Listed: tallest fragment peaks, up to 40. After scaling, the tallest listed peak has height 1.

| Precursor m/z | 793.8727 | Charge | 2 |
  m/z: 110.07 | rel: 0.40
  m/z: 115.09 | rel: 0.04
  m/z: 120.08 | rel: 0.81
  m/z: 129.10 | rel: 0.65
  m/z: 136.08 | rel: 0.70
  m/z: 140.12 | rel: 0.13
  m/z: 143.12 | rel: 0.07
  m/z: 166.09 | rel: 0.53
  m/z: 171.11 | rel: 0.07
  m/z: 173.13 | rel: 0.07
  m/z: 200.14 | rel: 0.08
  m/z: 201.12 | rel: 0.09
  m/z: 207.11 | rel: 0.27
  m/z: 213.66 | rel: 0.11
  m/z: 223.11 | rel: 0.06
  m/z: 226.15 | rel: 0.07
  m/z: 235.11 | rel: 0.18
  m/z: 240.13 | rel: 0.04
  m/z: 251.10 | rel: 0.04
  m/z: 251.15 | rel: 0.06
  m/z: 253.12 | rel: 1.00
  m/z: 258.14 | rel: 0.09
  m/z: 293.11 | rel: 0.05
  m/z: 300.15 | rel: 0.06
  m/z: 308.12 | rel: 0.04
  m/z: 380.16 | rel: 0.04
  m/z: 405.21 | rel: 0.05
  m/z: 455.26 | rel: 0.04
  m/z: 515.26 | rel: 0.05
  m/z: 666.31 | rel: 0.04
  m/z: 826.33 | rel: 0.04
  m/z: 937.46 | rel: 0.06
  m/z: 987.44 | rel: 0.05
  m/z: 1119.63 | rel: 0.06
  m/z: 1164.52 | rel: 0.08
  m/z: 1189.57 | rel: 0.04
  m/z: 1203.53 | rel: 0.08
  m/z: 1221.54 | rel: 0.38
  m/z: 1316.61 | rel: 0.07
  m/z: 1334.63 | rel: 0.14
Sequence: FSYGTKETSYGLSF, 90%
Elemental formula: C74H103N15O24
Theoretical neutral mass: 1585.7300 Da
Backbone bonds with an ion: 6 of 13
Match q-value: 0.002
Organism: Homo sapiens
Stretches of unproven order: F1-S2, G4-Y10
Ions assigned: 120.08 is Imm-F; 136.08 is Imm-Y; 143.12 is int(GL-CO); 166.09 is y1+; 171.11 is int(GL); 173.13 is int(LS-CO); 201.12 is int(LS); 207.11 is a2+; 223.11 is int(SY-CO); 235.11 is b2+; 240.13 is int(KE-H2O); 251.10 is int(SY); 253.12 is y2+; 258.14 is int(KE); 308.12 is int(SYG); 380.16 is b3-H2O+; 405.21 is y4-H2O+; 1164.52 is b10+; 1189.57 is y11+; 1203.53 is b11-H2O+; 1221.54 is b11+; 1316.61 is b12-H2O+; 1334.63 is b12+

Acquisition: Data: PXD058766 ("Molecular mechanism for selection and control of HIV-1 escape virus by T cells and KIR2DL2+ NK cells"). The study's record names Homo sapiens and Human immunodeficiency virus 1. Conditions of this sample: strain: CD4.221-C*12:02; material: B lymphoblastoid cells; treatment: HIV-1 NL4-3 PolV472A infection; genotype: virus Pol V472A mutant; time: 3 days post infection; extract: HLA class I peptides (W6/32 immunoprecipitation); fraction: even fraction pool. Which protease was used? None; the peptides were measured undigested. Acquired on Q Exactive HF.